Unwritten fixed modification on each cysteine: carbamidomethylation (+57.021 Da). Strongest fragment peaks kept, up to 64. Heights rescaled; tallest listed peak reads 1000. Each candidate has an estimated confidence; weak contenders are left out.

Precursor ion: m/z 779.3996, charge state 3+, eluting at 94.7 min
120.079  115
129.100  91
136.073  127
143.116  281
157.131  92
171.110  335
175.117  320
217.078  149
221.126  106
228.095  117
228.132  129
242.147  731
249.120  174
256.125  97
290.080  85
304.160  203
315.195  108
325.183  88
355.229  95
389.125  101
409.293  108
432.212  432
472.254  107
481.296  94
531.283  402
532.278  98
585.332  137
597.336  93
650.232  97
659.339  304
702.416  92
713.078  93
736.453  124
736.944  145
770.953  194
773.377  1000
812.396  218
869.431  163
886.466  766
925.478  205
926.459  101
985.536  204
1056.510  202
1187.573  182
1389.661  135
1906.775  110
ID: GLAITFVSSASDSDVLNQVQER
Confidence in the match: very high, 99%
Modifications: none
Mass error: +4.9 ppm
Backbone bonds with an ion: 14 of 21
Order taken from the database: G1-L2, T5-V7, S8-A10, S11-D12, S13-D14
Identified fragments: 120.079 -> imm(F) | 143.116 -> a2+ | 171.110 -> b2+ | 175.117 -> y1+ | 221.126 -> int TF-CO | 228.132 -> int LN | 242.147 -> b3+ | 249.120 -> int TF | 304.160 -> y2+ | 355.229 -> b4+ | 432.212 -> y3+ | 531.283 -> y4+ | 585.332 -> b6-H2O+ | 659.339 -> y5+ | 702.416 -> b7+ | 773.377 -> y6+ | 869.431 -> y7-NH3+ | 886.466 -> y7+ | 985.536 -> y8+ | 1187.573 -> y10+ | 1389.661 -> y12+

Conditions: The sample: organism: Nicotiana benthamiana. Digestion of the proteins employed trypsin. Acquired on Orbitrap Exploris 480 with HCD.